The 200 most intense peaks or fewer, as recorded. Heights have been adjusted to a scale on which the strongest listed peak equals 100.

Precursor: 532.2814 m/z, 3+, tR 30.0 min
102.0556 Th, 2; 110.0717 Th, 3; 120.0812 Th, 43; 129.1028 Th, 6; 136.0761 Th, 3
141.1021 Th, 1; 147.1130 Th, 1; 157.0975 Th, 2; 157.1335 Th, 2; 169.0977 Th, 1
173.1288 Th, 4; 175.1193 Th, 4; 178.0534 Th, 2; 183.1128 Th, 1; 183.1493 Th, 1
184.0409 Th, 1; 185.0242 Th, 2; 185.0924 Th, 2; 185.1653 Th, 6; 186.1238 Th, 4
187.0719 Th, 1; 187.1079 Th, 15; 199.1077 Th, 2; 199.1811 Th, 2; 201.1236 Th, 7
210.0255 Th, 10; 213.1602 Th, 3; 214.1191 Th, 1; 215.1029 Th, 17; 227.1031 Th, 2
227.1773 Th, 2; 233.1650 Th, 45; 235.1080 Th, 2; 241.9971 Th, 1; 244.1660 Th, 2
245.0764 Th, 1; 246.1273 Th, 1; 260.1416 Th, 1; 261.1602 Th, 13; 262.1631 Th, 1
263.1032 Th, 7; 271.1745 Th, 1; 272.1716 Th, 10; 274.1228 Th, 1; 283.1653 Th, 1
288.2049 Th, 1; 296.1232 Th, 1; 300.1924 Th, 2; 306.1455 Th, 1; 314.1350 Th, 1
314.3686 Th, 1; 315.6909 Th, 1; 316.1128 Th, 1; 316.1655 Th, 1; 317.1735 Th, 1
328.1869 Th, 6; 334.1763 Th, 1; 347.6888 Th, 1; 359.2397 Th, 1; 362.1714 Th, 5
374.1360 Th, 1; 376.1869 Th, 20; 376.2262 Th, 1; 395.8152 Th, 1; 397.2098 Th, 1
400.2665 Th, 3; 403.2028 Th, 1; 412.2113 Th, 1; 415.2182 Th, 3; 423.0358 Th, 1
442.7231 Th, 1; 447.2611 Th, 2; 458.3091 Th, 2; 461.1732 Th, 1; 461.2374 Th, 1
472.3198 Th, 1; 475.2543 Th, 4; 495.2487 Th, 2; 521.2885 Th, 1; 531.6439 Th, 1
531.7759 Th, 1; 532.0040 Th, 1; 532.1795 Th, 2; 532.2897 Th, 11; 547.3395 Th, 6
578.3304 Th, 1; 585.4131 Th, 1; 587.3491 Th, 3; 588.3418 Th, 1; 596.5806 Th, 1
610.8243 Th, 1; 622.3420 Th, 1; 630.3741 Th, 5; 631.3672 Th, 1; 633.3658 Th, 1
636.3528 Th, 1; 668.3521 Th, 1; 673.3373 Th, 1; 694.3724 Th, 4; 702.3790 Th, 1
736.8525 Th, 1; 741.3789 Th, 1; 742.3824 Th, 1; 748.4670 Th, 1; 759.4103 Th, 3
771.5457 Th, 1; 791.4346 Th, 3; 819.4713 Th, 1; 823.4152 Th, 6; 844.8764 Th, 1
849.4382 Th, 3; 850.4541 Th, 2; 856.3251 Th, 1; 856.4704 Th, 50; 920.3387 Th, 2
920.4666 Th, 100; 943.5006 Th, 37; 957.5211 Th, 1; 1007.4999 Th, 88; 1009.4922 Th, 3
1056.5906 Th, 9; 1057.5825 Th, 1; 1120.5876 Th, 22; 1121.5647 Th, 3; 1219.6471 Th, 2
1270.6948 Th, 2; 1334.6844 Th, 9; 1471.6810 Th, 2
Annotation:
y1 +R: 175.1193
y2 +P: 272.1716
y3 +K: 400.2665
y4 +F: 547.3395
y5 +M[Oxidation]: 694.3724
y5^2: 347.6888
y6 +E: 823.4152
y6^2: 412.2113
y7 +P: 920.4666
y8 +S: 1007.4999
y9 +I: 1120.5876
y10 +V: 1219.6471
y11 +D: 1334.6844
y12^2 +F: 741.3789
b2 +LF: 261.1602
b3 +D: 376.1869
b4 +V: 475.2543
b5 +I: 588.3418
y5-CH4SO: 630.3741
y5-CH4SO^2: 315.6909
y6-H2O^2: 403.2028
y7-CH4SO: 856.4704
y8-CH4SO: 943.5006
y8-H2O^2: 495.2487
y9-CH4SO: 1056.5906
a2: 233.1650
a4: 447.2611
internal-SP-CO: 157.0975
internal-IS-CO: 173.1288
internal-IS-H2O: 183.1128
internal-SP: 185.0924
internal-VI-CO: 185.1653
internal-DV-CO: 187.1079
internal-PE-CO: 199.1077
internal-IS: 201.1236
internal-VI: 213.1602
internal-DV: 215.1029
internal-PE: 227.1031
internal-FD-CO: 235.1080
internal-FD: 263.1032
internal-SPE-H2O: 296.1232
internal-VIS: 300.1924
internal-SPE: 314.1350
internal-DVI: 328.1869
internal-FDV: 362.1714
internal-PEM[Oxidation]: 374.1360
internal-DVIS: 415.2182
internal-SPEM[Oxidation]: 461.1732
imm. E: 102.0556
imm. F: 120.0812
b2+i: 262.1631
Peptide candidates:
1. LFDVISPEM[Oxidation]FKPR	99%
Elemental formula: C74H115N17O20S
Calculated monoisotopic mass: 1593.8225 Da
Mass error: -0.1 ppm
From protein: Oxidoreductase, zincbinding dehydrogenase superfamily protein (ACA1_315630, L8GYF9)
Order not shown by the fragments: none

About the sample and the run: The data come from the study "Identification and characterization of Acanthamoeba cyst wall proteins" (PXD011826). Biological source: Acanthamoeba castellanii str. Neff. The protease used was trypsin.